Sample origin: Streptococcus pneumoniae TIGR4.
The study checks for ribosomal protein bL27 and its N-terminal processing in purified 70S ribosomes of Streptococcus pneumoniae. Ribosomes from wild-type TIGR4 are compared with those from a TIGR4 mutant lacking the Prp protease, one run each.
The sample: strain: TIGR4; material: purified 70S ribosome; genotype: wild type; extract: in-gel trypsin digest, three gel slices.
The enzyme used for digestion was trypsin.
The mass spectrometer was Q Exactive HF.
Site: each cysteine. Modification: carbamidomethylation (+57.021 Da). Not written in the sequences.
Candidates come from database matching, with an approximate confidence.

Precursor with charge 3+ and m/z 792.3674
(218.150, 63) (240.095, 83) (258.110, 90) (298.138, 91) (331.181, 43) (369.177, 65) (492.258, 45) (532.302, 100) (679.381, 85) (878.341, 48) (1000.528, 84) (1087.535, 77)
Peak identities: 218.150 -> y2 +AK | 532.302 -> y5 +SQV | 679.381 -> y6 +F | 1000.528 -> y9 +SSF | 1087.535 -> y10 +S | 258.110 -> b2 +EQ | 331.181 -> y6-H2O++ | 240.095 -> b2-H2O | 369.177 -> int. PAEA
Plausible peptides: {"EQPAEATTTEETSSSFFSQVAK": "good, 90%"}
Modifications: none | Theoretical neutral mass: 2374.0812 Da | Precursor error: -0.4 ppm | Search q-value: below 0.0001 | Taxon: Streptococcus pneumoniae | Order taken from the database: E1-Q2, P3-T12, S14-F16, S18-V20, A21-K22